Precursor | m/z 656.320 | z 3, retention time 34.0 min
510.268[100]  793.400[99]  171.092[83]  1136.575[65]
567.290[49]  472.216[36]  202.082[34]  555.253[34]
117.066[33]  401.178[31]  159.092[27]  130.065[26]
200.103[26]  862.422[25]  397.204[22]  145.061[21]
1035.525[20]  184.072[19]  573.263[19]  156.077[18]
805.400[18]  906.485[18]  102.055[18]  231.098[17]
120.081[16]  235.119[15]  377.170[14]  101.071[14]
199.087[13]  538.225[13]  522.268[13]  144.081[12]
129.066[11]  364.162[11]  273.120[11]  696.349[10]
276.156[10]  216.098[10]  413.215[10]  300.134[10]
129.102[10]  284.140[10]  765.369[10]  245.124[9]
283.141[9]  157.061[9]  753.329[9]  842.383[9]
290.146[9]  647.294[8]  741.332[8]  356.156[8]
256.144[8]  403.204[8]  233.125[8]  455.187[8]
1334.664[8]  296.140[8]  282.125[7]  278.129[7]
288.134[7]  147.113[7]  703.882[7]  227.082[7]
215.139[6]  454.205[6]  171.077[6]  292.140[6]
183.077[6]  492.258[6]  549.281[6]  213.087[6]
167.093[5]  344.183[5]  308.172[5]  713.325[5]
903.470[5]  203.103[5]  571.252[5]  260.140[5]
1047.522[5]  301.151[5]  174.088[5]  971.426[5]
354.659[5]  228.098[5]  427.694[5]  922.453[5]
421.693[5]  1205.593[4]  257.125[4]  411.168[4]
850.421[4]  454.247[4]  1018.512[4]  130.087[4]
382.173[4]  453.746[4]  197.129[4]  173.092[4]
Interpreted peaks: 510.268: y4; 793.400: y6; 1136.575: y9; 159.092: immonium W; 397.204: y6^2+; 1035.525: y8; 906.485: y7; 102.055: immonium E; 101.071: immonium Q; 364.162: internal-PHE; 696.349: y5; 276.156: y2; 216.098: internal-SGA; 413.215: y3; 129.102: y1-H2O; 283.141: internal-QAT-H2O; 647.294: internal-PWPHE; 147.113: y1; 492.258: y4-H2O; 344.183: internal-TEL; 301.151: internal-QAT; 257.125: internal-GAQ; 454.247: y7^2+ iso1; 130.087: y1-NH3; 453.746: y7^2+
Best candidate: KSGAQATWTELPWPHEK picked at isotope +1 - tentative; KSGAQ[Deamidated]ATWTELPWPHEK - tentative
From protein: Hemopexin (HPX, P02790)
Protein positions: 386-402
Taxon: Homo sapiens
Precursor neutral mass: 1965.938 Da (M+1 peak)

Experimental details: Species: Homo sapiens. Sample details: material: blood plasma. Fragmentation was carried out by HCD.